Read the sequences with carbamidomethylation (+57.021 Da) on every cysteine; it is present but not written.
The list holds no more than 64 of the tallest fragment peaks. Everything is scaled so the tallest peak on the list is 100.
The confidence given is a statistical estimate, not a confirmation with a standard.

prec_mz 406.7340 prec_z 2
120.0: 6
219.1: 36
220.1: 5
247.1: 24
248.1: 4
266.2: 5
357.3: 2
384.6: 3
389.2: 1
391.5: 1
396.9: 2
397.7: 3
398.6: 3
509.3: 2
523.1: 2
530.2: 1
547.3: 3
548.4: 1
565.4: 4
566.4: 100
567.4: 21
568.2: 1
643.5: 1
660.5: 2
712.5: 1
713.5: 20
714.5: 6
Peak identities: {"imm(F)": 120.0, "a2": 219.1, "b2": 247.1, "y2": 266.2, "y6^2": 357.3, "precursor-H2O^2": 397.7, "b5": 547.3, "y5": 566.4, "y5 13C": 567.4, "y6": 713.5, "y6 13C": 714.5}
Assignment: VFGNEIK[Label:13C(6)]
Probability: 99%
Lower-ranked matches: n/a
Chemical formula: C31[13C]6H59N9O11
Precursor error: -0.1 ppm
Backbone bonds with an ion: 3 of 6
Stretches of unproven order: G3-E5, I6-K7

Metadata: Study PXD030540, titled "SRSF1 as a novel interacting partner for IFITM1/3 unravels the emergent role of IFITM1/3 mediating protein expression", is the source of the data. The origin of the sample is Homo sapiens. Sample conditions: strain: SiHa; material: cell lysate streptavidin pull-down eluate; time: 24 h after transfection; extract: streptavidin affinity purification; silac mix: SBP-IFITM1 pull-down vs SBP-empty vector pull-down. Protease for the digest: trypsin. Acquisition details: instrument LTQ Orbitrap Elite, fragmentation CID. Fragment tolerance: 0.5 m/z.